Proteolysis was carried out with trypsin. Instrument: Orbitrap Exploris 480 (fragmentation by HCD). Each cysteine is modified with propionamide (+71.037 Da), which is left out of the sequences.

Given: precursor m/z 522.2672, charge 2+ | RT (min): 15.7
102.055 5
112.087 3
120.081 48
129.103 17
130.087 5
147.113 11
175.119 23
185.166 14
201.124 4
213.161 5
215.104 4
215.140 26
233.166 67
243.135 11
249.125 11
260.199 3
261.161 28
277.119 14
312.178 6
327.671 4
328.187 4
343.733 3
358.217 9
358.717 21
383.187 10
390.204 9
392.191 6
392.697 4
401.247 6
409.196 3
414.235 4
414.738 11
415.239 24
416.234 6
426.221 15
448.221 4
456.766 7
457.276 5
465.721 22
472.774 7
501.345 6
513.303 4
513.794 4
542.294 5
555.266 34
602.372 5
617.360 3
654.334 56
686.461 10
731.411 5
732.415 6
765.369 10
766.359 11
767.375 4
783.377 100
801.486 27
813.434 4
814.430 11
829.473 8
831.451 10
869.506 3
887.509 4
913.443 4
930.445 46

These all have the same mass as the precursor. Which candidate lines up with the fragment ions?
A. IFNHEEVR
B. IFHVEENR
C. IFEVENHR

Choice C, IFEVENHR. b and y ions with a match: 6 for A, 6 for B and 11 for C.

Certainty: 90%
Interpreted peaks: 102.055 [imm. E]; 112.087 [imm. R-NH3]; 120.081 [imm. F]; 175.119 [y1]; 233.166 [a2]; 249.125 [FE-CO internal]; 261.161 [b2]; 277.119 [FE internal]; 312.178 [y2]; 327.671 [y5^2]; 383.187 [y6-H2O^2]; 390.204 [b3]; 392.191 [y6^2]; 409.196 [y3-NH3]; 426.221 [y3]; 555.266 [y4]; 654.334 [y5]; 765.369 [y6-H2O]; 783.377 [y6]; 930.445 [y7]